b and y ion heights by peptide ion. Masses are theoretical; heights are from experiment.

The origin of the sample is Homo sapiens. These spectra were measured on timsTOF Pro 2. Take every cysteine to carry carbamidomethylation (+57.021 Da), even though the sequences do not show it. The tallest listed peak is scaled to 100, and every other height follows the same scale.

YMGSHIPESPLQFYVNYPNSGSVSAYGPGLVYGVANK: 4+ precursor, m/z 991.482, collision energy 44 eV
431.261 39 y4+
488.283 87 y5+
509.290 54 y10++
537.801 100 y11++
651.346 76 y6+
670.819 51 b12++
689.308 47 b6+
750.414 35 y7+
825.885 45 b14++
863.444 30 y18++
863.499 77 y8+
875.419 38 b15++
920.465 69 y19++
920.520 13 y9+
932.440 95 b16++
1013.972 56 b17++
1017.573 59 y10+
1074.594 51 y11+
1212.572 57 b11+
1237.658 83 y12+
1238.611 40 y24++
1340.630 47 b12+
1363.631 42 b25++
1395.727 79 y14+

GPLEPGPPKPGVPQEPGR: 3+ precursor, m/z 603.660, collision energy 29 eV
329.193 27 y3+
342.177 67 y6++
397.208 62 b4+
458.236 20 y4+
468.749 67 y9++
551.282 10 b6+
586.294 22 y5+
629.849 59 y12++
658.359 66 y13++
683.347 18 y6+
706.886 100 y14++
771.407 43 y15++
827.949 43 y16++
873.483 32 b9+
936.490 51 y9+
1161.637 30 y11+

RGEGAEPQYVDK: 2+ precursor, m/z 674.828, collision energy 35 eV
361.208 34 y3+
471.231 35 b5+
524.271 44 y4+
600.274 100 b6+
697.326 36 b7+
749.383 72 y6+
825.385 75 b8+
878.425 42 y7+
988.448 30 b9+
1087.517 16 b10+
1202.544 50 b11+

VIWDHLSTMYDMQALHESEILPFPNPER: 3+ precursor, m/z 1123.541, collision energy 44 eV
612.310 39 y5+
651.325 81 b5+
759.378 76 y6+
764.409 52 b6+
782.891 68 y13++
846.381 73 b14++
856.431 79 y7+
969.515 55 y8+
1004.501 63 y17++
1035.974 66 b17++
1079.490 57 b18++
1082.599 17 y9+
1200.554 75 b20++
1257.096 61 b21++
1303.107 61 y22++
1359.649 100 y23++
1492.660 34 b12+
1677.859 37 y14+

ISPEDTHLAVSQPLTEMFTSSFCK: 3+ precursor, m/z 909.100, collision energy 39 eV
365.165 88 y6++
541.244 56 y4+
619.265 52 y10++
628.276 95 y5+
688.346 59 b13++
724.333 51 y12++
729.324 59 y6+
744.888 94 b14++
780.352 53 b7+
795.412 82 b15++
876.392 31 y7+
893.436 68 b8+
925.454 100 b17++
964.473 29 b9+
1007.432 53 y8+
1063.542 45 b10+
1136.475 13 y9+
1150.574 55 b11+
1237.523 25 y10+
1263.088 29 y22++
1278.632 32 b12+
1350.607 55 y11+
1447.660 45 y12+

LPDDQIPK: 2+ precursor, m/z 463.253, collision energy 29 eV
244.166 30 y2+
357.250 44 y3+
441.198 17 b4+
485.308 28 y4+
569.257 97 b5+
600.335 44 y5+
682.341 29 b6+
715.362 100 y6+
812.415 84 y7+

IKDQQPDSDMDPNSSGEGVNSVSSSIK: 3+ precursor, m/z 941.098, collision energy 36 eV
434.261 50 y4+
521.293 32 y5+
553.788 70 y11++
613.330 83 b5+
620.361 39 y6+
669.331 61 y14++
685.798 100 b12++
707.393 30 y7+
710.383 32 b6+
742.820 23 b13++
774.879 84 y16++
786.336 56 b14++
821.436 54 y8+
825.410 59 b7+
832.392 35 y17++
912.442 59 b8+
922.884 69 b17++
951.395 54 b18++
977.526 47 y10+
998.942 93 y20++
1000.929 65 b19++
1027.469 39 b9+
1057.950 55 b20++
1104.982 66 y22++
1106.569 19 y11+
1151.000 47 b22++
1158.510 24 b10+
1163.590 43 y12+
1194.516 41 b23++
1250.622 45 y13+
1273.536 29 b11+
1571.664 32 b14+

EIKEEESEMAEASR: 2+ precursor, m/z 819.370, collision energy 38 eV
333.188 83 y3+
462.231 25 y4+
500.271 94 b4+
533.268 6 y5+
664.308 68 y6+
758.357 69 b6+
793.351 55 y7+
880.383 46 y8+
1009.425 100 y9+
1138.468 26 y10+
1267.511 36 y11+

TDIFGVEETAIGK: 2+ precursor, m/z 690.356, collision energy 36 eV
217.082 24 b2+
317.218 15 y3+
330.166 34 b3+
388.255 42 y4+
477.234 15 b4+
489.303 57 y5+
534.256 33 b5+
618.346 35 y6+
633.324 16 b6+
747.388 100 y7+
762.367 5 b7+
846.457 38 y8+
891.409 21 b8+
903.478 99 y9+
992.457 22 b9+
1050.547 93 y10+
1063.494 23 b10+
1163.631 23 y11+
1278.658 11 y12+